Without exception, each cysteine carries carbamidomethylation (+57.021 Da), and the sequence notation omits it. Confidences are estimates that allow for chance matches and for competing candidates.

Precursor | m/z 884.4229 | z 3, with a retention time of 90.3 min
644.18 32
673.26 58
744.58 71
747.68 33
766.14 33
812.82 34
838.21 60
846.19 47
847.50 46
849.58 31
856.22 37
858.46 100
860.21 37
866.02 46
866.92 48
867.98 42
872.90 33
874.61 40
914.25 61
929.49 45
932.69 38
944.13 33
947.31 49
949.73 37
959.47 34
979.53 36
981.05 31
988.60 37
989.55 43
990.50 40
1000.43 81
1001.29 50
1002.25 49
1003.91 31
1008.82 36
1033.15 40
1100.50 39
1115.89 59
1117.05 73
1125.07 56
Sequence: no reliable match
Neutral mass: 2650.247 Da

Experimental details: Cleavage enzyme: trypsin. Frag. method: CID. Fragment tolerance: 0.5 m/z.